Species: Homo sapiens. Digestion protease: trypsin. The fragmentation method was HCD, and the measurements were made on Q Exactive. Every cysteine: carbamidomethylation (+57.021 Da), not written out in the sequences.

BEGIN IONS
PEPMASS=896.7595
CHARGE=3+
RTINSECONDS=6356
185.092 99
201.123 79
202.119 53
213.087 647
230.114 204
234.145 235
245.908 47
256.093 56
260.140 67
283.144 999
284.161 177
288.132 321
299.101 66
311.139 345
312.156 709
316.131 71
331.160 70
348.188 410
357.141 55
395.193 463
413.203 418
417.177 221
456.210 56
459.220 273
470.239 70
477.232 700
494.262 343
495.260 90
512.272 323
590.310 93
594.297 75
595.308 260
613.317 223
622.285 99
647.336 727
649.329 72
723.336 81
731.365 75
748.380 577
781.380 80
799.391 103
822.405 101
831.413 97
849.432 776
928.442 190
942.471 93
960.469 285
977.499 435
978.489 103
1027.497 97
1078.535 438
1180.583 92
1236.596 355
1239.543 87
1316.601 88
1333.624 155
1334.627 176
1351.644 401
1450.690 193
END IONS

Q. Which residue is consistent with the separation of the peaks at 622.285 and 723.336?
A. Delta = 101.051; match: threonine (T) (residue mass 101.048).

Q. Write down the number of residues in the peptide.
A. 24 residues long.

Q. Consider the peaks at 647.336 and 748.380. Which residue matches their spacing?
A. Between the peaks lies a gap of 101.044, matching threonine (T), for which the residue mass is 101.048.

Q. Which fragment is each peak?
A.
* 234.145 = y2
* 348.188 = y3
* 477.232 = y4
* 590.310 = y5
* 647.336 = y6
* 748.380 = y7
* 849.432 = y8
* 977.499 = y9
* 1078.535 = y10
* 1236.596 = y12
* 1351.644 = y13
* 1450.690 = y14
* 311.139 = b2
* 622.285 = b5
* 723.336 = b6
* 822.405 = b7
* 331.160 = y3-NH3
* 459.220 = y4-H2O
* 230.114 = y4-H2O^2+
* 731.365 = y7-NH3
* 831.413 = y8-H2O
* 960.469 = y9-NH3
* 1333.624 = y13-H2O
* 1334.627 = y13-NH3
* 781.380 = y15-H2O^2+
* 1180.583 = y22-H2O^2+
* 283.144 = a2
* 185.092 = internal-PD-CO
* 201.123 = internal-VT
* 213.087 = internal-PD
* 260.140 = internal-TW-CO
* 288.132 = internal-TW
* 312.156 = internal-PDV
* 316.131 = internal-WE
* 413.203 = internal-PDVT
* 417.177 = internal-TWE
* 512.272 = internal-PDVTV
* 613.317 = internal-PDVTVT

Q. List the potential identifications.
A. YFPDVTVTWEVDGTTQTTGIENSK (99%)

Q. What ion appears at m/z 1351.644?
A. m/z 1351.644 is y13: the last 13 residues (DGTTQTTGIENSK), charge 1+.

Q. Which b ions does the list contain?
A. b2, b5, b6 and b7.